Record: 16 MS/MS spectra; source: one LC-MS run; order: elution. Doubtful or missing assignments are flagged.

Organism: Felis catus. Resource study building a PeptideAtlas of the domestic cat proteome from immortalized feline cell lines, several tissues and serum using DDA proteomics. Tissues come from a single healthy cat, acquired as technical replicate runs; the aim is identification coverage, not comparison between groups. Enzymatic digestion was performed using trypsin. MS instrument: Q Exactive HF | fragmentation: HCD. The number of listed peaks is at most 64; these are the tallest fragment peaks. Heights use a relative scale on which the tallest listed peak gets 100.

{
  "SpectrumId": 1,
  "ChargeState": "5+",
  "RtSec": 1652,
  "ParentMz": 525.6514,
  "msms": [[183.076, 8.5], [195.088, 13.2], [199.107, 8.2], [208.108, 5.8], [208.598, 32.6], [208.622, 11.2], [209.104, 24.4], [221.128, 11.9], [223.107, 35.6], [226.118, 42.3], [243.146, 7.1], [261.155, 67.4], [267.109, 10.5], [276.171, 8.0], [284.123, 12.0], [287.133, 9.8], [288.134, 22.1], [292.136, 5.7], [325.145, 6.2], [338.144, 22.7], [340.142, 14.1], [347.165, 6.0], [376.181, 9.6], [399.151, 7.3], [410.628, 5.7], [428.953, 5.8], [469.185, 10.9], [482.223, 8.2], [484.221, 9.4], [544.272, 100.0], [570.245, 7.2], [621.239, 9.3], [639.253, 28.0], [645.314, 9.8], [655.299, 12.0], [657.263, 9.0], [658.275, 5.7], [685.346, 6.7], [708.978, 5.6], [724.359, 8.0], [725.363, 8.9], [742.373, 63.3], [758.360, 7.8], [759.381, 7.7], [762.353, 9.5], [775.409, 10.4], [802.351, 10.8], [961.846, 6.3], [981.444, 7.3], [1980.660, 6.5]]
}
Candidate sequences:
1. MAHETSYSAQFKGEANKPTPADNK at M+2 - 0.70
2. MAHETSYSAQFKGEAN[Deamidated]KPTPADNK at M+1 - 0.15
3. anything else - 0.15
Protein: Microtubule associated protein 6 (MAP6, A0ABI7ZTN6)
Fragment matches under the best match: 199.107 -> internal PT; 209.104 -> internal AH; 243.146 -> y2-H2O; 261.155 -> y2; 267.109 -> internal HE; 276.171 -> internal FK; 284.123 -> internal PAD; 287.133 -> internal SAQ; 338.144 -> internal AHE; 340.142 -> b3; 376.181 -> y3; 469.185 -> b4; 482.223 -> internal PTPAD; 544.272 -> y5; 639.253 -> b6-H2O; 645.314 -> y6; 657.263 -> b6; 685.346 -> y13 2+; 724.359 -> y7-H2O; 725.363 -> y7-H2O 13C; 742.373 -> y7

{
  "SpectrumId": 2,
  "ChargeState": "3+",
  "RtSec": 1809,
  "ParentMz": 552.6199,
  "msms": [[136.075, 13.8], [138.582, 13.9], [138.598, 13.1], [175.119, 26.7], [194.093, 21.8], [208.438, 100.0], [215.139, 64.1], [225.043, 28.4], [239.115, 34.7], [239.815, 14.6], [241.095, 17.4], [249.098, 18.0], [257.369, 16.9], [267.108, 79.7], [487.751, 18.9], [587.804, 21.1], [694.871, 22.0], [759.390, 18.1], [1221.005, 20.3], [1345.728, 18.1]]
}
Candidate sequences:
1. HEITVTLQC[Carbamidomethyl]AGNRR at M+1 - 0.90
Explained intensity: 52%
Protein: sulfite oxidase (SUOX, A0ABI7ZJ66)
Fragment matches: 175.119 -> y1; 215.139 -> internal IT; 239.115 -> a2; 249.098 -> b2-H2O; 267.108 -> b2; 487.751 -> y8 2+; 587.804 -> y10 2+; 694.871 -> y12 2+; 759.390 -> y13 2+

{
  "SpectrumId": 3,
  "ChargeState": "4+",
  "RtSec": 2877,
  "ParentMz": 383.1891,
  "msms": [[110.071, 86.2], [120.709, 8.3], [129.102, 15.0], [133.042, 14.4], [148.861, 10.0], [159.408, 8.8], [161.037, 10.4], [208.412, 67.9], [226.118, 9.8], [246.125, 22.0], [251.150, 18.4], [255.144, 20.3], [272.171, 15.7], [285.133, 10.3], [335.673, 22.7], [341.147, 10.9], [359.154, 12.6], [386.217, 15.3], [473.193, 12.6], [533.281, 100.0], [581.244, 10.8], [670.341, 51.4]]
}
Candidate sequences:
1. DKDNLC[Carbamidomethyl]LHFNPR at M+1 - 0.98
Explained intensity: 72%
Protein: Galectin (LGALS1, A0ABI8A295)
Fragment matches: 110.071 -> Imm-H; 133.042 -> Imm-C(cam); 226.118 -> b2-H2O; 251.150 -> internal LH; 255.144 -> y2-NH3; 272.171 -> y2; 285.133 -> b5-NH3 2+; 335.673 -> y5 2+; 341.147 -> b3-H2O; 359.154 -> b3; 386.217 -> y3; 473.193 -> b4; 533.281 -> y4; 670.341 -> y5

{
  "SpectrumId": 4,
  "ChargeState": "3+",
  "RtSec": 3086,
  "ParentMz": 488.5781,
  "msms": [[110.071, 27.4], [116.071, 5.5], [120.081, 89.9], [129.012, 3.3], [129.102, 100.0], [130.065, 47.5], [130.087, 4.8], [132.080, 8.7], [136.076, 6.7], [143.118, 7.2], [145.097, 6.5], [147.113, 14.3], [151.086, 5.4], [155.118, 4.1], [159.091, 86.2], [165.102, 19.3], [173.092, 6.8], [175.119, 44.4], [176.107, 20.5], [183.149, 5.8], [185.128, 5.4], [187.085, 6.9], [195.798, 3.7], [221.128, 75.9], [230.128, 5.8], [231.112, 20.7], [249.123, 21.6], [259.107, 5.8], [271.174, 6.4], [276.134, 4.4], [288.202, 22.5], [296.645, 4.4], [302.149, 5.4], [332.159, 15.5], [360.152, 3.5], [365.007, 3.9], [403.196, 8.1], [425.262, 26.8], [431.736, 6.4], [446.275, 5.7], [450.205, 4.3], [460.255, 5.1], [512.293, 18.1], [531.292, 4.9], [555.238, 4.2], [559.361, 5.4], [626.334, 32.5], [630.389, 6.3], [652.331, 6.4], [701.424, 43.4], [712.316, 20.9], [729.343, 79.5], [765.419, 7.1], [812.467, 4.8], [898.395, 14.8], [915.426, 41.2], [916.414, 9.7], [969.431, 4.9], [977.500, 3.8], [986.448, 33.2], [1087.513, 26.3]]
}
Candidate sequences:
1. KTFTAWCNSHLR - 0.99
Precursor error: -1.0 ppm
Explained intensity: 62%
Fragment matches: 110.071 -> Imm-H; 120.081 -> Imm-F; 145.097 -> internal TA-CO; 159.091 -> Imm-W; 173.092 -> internal TA; 175.119 -> y1; 221.128 -> internal TF-CO; 231.112 -> internal TF-H2O; 249.123 -> internal TF; 271.174 -> y2-NH3; 288.202 -> y2; 425.262 -> y3; 460.255 -> b4-H2O; 512.293 -> y4; 531.292 -> b5-H2O; 626.334 -> y5; 712.316 -> y6-NH3; 729.343 -> y6; 898.395 -> y7-NH3; 915.426 -> y7; 969.431 -> y8-NH3; 986.448 -> y8; 1087.513 -> y9

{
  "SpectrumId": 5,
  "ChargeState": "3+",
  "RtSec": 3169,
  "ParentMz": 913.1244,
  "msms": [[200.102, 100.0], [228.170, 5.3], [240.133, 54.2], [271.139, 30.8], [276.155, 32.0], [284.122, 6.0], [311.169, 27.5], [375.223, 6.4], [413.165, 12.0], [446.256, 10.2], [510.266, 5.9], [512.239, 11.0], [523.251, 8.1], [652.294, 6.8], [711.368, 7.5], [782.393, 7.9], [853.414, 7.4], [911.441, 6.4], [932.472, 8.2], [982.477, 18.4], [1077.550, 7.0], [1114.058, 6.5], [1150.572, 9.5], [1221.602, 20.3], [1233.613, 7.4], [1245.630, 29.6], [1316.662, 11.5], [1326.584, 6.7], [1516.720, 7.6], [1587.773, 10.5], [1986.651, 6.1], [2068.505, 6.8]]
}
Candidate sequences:
1. AQAPAAPADEVKAAEAPASSEQTVAVKE at M+1 - 0.90
Explained intensity: 74%
Protein: Brain abundant membrane attached signal protein 1 (BASP1, A0ABI7YMM6)
Fragment matches: 200.102 -> b2; 228.170 -> internal VK; 240.133 -> internal APA; 271.139 -> b3; 276.155 -> y2; 284.122 -> internal PAD; 311.169 -> internal APAA; 375.223 -> y3; 413.165 -> internal PADE; 446.256 -> y4; 510.266 -> b6; 523.251 -> internal PAAPAD; 1077.550 -> y10; 1114.058 -> y22 2+; 1233.613 -> y25 2+; 1245.630 -> y12; 1316.662 -> y13; 1587.773 -> y16

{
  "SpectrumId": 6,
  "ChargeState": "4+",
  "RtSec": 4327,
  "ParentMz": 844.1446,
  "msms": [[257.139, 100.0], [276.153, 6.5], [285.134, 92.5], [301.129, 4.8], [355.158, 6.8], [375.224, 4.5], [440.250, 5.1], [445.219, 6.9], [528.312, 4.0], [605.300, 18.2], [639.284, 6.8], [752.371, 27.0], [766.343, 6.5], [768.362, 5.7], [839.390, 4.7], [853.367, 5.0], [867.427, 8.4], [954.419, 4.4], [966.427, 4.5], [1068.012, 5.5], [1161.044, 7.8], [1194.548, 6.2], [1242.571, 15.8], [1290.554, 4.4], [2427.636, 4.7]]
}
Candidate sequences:
1. HFPEAGIHYADGATGDGRPLDVELSGSC[Carbamidomethyl]SVEK at M+2 - 0.90
Explained intensity: 82%
Protein: NADH dehydrogenase [ubiquinone] 1 alpha subcomplex subunit 10, mitochondrial (NDUFA10, A0ABI7X5N5)
Fragment matches: 257.139 -> a2; 276.153 -> y2; 285.134 -> b2; 301.129 -> internal HY; 355.158 -> y6 2+; 375.224 -> y3; 445.219 -> b8 2+; 605.300 -> internal PEAGIH; 639.284 -> b6; 752.371 -> b7; 766.343 -> y7; 839.390 -> precursor-NH3 4+; 853.367 -> y8; 966.427 -> b19-H2O 2+; 1194.548 -> y11

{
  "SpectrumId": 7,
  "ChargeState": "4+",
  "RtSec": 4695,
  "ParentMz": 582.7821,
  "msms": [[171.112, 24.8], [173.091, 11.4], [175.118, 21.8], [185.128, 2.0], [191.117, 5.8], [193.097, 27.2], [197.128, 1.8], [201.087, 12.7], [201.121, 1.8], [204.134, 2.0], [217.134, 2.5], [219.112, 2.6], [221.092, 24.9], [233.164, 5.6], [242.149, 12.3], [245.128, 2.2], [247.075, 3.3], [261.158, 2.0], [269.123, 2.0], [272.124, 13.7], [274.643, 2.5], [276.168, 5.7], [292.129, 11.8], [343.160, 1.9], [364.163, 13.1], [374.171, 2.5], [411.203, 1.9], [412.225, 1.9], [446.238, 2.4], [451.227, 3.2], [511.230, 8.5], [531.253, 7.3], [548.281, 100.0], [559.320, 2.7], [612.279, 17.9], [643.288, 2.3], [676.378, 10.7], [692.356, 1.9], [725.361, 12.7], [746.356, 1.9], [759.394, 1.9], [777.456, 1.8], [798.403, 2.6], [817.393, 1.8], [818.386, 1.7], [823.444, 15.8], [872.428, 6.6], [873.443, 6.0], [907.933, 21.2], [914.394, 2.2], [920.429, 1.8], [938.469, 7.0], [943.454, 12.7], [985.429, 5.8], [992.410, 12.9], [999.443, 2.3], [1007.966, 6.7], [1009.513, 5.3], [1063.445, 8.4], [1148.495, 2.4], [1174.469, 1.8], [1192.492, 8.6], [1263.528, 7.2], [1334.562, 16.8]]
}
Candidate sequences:
1. GIAAEAPMREEYADFKPFER at M+1 - 0.99
Explained intensity: 56%
Protein: Reticulon (RTN4, A0ABI7VS56)
Fragment matches: 171.112 -> b2; 173.091 -> internal AE-CO; 175.118 -> y1; 185.128 -> internal IA; 201.087 -> internal AE; 217.134 -> internal PF-CO; 242.149 -> b3; 245.128 -> internal PF; 272.124 -> internal AAE; 274.643 -> y4 2+; 276.168 -> internal FK; 343.160 -> internal AAEA; 374.171 -> internal PFE; 412.225 -> y6 2+; 451.227 -> y3; 531.253 -> y4-NH3; 548.281 -> y4; 643.288 -> internal PMREE; 676.378 -> y5; 823.444 -> y6; 907.933 -> y14 2+; 938.469 -> y7; 943.454 -> y15 2+; 1007.966 -> y16 2+; 1009.513 -> y8

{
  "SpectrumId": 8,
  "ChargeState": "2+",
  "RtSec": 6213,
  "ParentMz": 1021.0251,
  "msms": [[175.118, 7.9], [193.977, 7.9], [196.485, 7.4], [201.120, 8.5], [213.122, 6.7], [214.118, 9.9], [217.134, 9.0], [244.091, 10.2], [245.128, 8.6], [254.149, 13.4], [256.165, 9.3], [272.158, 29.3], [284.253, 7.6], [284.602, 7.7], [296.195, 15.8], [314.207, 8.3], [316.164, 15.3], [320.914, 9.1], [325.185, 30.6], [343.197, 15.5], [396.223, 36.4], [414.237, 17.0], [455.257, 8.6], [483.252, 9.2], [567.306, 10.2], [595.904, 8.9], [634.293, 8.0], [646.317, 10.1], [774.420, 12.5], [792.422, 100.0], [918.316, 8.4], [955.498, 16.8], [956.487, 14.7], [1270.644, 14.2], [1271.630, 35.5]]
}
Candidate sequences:
1. LSLAAAAGDPFAYPGASGLYK at M+1 - 0.90
Explained intensity: 54%
Protein: SRC kinase signaling inhibitor 1 (SRCIN1, A0ABI7YIY5)
Fragment matches: 201.120 -> b2; 214.118 -> internal AAA; 244.091 -> internal AGD; 254.149 -> internal SLA-H2O; 256.165 -> internal LAA; 272.158 -> internal SLA; 296.195 -> b3-H2O; 314.207 -> b3; 316.164 -> internal PFA; 343.197 -> internal SLAA; 483.252 -> internal PGASGL; 567.306 -> y5; 774.420 -> y8-H2O; 792.422 -> y8; 955.498 -> y9; 1270.644 -> y12

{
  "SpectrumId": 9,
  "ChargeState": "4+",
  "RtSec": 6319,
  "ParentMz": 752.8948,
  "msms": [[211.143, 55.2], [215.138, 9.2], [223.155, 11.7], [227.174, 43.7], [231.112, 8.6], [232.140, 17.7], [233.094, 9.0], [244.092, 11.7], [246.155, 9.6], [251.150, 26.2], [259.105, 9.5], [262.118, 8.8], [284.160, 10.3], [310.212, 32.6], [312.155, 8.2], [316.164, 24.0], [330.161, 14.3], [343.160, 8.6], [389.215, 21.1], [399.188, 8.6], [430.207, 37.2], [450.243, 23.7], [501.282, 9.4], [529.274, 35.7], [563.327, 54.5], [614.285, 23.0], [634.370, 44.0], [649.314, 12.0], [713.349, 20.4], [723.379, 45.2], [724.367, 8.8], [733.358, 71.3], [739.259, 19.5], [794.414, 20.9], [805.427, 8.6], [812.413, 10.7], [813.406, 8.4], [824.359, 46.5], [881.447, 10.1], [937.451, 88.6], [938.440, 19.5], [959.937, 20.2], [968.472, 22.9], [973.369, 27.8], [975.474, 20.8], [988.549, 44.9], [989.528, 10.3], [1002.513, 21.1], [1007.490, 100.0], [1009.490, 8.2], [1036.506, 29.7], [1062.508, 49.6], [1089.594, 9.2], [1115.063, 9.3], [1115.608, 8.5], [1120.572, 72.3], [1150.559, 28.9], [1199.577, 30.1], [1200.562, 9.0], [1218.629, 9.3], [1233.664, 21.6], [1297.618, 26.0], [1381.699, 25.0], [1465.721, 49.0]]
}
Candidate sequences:
1. ILVGNSPVPIVFENTDLHSYVVMNHGR at M+1 - 0.80
2. ILVGN[Deamidated]SPVPIVFENTDLHSYVVMNHGR - 0.05
Protein: Nidogen 1 (NID1, A0ABI7YTU5)
Fragment matches under the best match: 227.174 -> b2; 232.140 -> y2; 614.285 -> y5; 713.349 -> y6; 724.367 -> y26 4+; 812.413 -> y7; 959.937 -> y16 2+; 975.474 -> y8; 1009.490 -> y17 2+; 1062.508 -> y9; 1199.577 -> y10

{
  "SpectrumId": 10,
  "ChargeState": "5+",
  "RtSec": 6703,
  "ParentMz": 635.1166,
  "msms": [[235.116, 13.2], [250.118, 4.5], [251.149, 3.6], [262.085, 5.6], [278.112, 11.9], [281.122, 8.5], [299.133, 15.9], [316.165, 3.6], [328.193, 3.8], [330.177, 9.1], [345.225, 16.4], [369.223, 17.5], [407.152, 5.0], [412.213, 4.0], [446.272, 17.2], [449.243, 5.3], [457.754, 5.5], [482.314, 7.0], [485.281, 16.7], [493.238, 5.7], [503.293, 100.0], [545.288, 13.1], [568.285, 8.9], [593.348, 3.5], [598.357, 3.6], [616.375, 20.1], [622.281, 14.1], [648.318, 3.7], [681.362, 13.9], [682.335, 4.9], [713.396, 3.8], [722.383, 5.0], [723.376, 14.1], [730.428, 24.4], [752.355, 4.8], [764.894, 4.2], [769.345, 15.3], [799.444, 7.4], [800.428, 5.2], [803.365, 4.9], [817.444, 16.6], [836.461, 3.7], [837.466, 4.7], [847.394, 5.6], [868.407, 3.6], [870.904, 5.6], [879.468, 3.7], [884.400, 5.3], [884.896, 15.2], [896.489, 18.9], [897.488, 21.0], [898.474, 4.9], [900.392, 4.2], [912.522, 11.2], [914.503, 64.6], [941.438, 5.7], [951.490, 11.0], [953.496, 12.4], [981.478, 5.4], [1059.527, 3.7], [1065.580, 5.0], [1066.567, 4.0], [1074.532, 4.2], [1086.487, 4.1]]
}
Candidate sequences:
1. SKNYEFMWN[Deamidated]PHLGYILTC[Carbamidomethyl]PSNLGTGLR at M+2 - 0.65
2. SKNYEFMWNPHLGYILTC[Carbamidomethyl]PSNLGTGLR at M+3 - 0.25
Protein: Creatine kinase B-type (CKB, A0ABI7XBY7)
Fragment matches under the best match: 235.116 -> internal PH; 250.118 -> internal NY-CO; 251.149 -> internal HL; 262.085 -> internal TC[Carbamidomethyl]; 278.112 -> internal NY; 281.122 -> internal PSN-H2O; 299.133 -> internal PSN; 328.193 -> y3-NH3; 330.177 -> b3; 345.225 -> y3; 446.272 -> y4; 449.243 -> y9-NH3 2+; 457.754 -> y9 2+; 485.281 -> y5-H2O; 493.238 -> b4; 503.293 -> y5; 568.285 -> internal PHLGY; 598.357 -> y6-H2O; 616.375 -> y6; 622.281 -> b5; 713.396 -> y7-NH3; 730.428 -> y7; 769.345 -> b6; 799.444 -> y8-H2O; 800.428 -> y8-NH3; 803.365 -> b13 2+; 817.444 -> y8; 884.896 -> b14 2+; 896.489 -> y9-H2O; 897.488 -> y9-NH3; 900.392 -> b7; 914.503 -> y9; 941.438 -> b15 2+; 1074.532 -> y10; 1086.487 -> b8

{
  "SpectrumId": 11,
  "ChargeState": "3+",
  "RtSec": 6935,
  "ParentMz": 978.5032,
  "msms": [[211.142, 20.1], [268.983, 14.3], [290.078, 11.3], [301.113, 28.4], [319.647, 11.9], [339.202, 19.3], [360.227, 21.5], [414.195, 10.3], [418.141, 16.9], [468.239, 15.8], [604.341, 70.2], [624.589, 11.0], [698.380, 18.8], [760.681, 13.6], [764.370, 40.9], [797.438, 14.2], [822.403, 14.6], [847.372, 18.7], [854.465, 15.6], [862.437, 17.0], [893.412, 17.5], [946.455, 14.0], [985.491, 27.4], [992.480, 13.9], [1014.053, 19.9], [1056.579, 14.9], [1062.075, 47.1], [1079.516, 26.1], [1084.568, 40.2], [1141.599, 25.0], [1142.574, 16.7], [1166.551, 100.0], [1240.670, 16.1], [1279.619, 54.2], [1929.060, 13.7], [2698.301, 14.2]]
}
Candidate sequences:
1. VAERLEVGMVGVNEGLISSVEC[Carbamidomethyl]PFGGVK at M+1 - 0.90
2. VAERLEVGMVGVN[Deamidated]EGLISSVEC[Carbamidomethyl]PFGGVK - 0.05
Explained intensity: 65%
Protein: Succinate-semialdehyde dehydrogenase (ALDH5A1, A0ABI7ZDB1)
Fragment matches under the best match: 290.078 -> internal EC[Carbamidomethyl]; 301.113 -> internal NEG; 360.227 -> y4; 414.195 -> internal NEGL; 604.341 -> y6; 698.380 -> b6; 764.370 -> y7; 797.438 -> b7; 854.465 -> b8; 893.412 -> y8; 985.491 -> b9; 992.480 -> y9; 1056.579 -> a10; 1079.516 -> y10; 1084.568 -> b10; 1141.599 -> b11; 1166.551 -> y11; 1240.670 -> b12; 1279.619 -> y12

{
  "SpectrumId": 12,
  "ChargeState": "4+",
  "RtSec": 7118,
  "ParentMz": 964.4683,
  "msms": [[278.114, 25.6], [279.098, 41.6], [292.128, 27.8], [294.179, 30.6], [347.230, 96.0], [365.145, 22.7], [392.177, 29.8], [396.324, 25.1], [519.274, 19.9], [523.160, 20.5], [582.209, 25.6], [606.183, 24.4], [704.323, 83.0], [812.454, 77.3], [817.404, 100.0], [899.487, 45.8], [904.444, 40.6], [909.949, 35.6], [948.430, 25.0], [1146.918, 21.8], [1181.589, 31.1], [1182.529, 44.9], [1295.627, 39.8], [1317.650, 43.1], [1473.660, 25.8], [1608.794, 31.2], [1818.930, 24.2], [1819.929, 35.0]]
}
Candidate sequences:
1. YDISPDKEYALFSYNVEPIYQHSYTGYYVLSK at M+2 - 0.80
2. YDISPDKEYALFSYN[Deamidated]VEPIYQHSYTGYYVLSK at M+1 - 0.10
Protein: A-type potassium channel modulatory protein DPP6 (DPP6, A0ABI7VU36)
Fragment matches under the best match: 279.098 -> b2; 347.230 -> y3; 365.145 -> internal SYN; 392.177 -> b3; 704.323 -> internal PDKEYA; 909.949 -> y15 2+; 948.430 -> b8; 1182.529 -> b10; 1295.627 -> b11; 1317.650 -> y11; 1608.794 -> y13; 1818.930 -> y15; 1819.929 -> y15 13C

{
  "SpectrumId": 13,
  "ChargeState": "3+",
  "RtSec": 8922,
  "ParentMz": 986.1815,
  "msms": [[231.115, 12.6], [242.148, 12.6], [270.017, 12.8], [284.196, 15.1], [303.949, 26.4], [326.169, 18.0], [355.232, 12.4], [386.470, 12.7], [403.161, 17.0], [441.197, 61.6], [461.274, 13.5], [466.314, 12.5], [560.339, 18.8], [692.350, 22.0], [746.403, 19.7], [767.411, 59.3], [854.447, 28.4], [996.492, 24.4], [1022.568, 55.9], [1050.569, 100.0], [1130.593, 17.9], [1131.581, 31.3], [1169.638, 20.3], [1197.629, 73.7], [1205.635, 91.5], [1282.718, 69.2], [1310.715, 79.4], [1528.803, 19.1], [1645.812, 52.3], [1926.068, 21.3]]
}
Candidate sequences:
1. RPVLWDSPVFLPVEDPSFQWVNSLK at M+1 - 0.90
Explained intensity: 73%
Protein: Fatty acid synthase (FASN, A0ABI7YDG3)
Fragment matches: 326.169 -> internal PVE; 441.197 -> internal PVED; 461.274 -> y4; 466.314 -> b4; 560.339 -> y5; 767.411 -> b6; 854.447 -> b7; 1022.568 -> a9; 1050.569 -> b9; 1169.638 -> a10; 1197.629 -> b10; 1205.635 -> y10; 1282.718 -> a11; 1310.715 -> b11; 1645.812 -> y14

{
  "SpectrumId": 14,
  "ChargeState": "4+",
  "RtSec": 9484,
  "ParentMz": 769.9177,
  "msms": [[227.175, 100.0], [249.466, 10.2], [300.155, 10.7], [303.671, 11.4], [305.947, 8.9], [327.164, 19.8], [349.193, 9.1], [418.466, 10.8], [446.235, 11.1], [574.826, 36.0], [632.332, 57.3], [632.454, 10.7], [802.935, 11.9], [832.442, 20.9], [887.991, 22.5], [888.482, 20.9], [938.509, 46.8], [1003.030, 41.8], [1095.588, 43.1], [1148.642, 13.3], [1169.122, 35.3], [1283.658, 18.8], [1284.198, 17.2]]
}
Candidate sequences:
1. LLADPTGAFGKETGLLLDDSLVSLFGNRR at M+1 - 0.90
Explained intensity: 81%
Protein: Peroxiredoxin-5 (A0ABI7YRC6)
Fragment matches: 227.175 -> b2; 300.155 -> internal LAD; 327.164 -> internal PTGA; 574.826 -> y10 2+; 632.332 -> y11 2+; 802.935 -> y14 2+; 832.442 -> y7-NH3; 887.991 -> y16 2+; 938.509 -> y17 2+; 1003.030 -> y18 2+; 1095.588 -> y20 2+; 1148.642 -> y10; 1169.122 -> y21 2+; 1283.658 -> b13-H2O

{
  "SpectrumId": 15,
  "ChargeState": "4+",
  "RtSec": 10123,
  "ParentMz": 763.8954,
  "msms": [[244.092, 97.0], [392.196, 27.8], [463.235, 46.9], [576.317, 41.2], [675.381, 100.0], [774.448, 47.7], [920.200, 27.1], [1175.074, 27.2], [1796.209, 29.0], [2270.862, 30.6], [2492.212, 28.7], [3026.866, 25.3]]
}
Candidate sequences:
1. DAGLKKEDITMWEVNEAFSLVVLANMK at M+1 - 0.55
2. DAGLKKEDITMWEVN[Deamidated]EAFSLVVLANMK - 0.05
3. anything else - 0.40
Fragment matches under the best match: 244.092 -> b3; 392.196 -> y3; 463.235 -> y4; 576.317 -> y5; 675.381 -> y6; 774.448 -> y7

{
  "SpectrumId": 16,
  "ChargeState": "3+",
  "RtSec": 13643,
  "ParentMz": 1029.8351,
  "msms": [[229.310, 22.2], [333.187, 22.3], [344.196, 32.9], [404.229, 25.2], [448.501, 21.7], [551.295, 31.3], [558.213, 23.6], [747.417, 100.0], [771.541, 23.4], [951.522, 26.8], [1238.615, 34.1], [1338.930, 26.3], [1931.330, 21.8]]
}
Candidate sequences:
1. WAAC[Carbamidomethyl]NIYSTLNEVAAALAESGFPVFAWK at M+1 - 0.20
2. WAAC[Carbamidomethyl]N[Deamidated]IYSTLNEVAAALAESGFPVFAWK - 0.20
3. WAAC[Carbamidomethyl]NIYSTLN[Deamidated]EVAAALAESGFPVFAWK - 0.20
4. anything else - 0.40
Fragment matches under the best match: 333.187 -> y2; 344.196 -> internal FPV; 404.229 -> y3; 551.295 -> y4; 747.417 -> y6; 1238.615 -> y11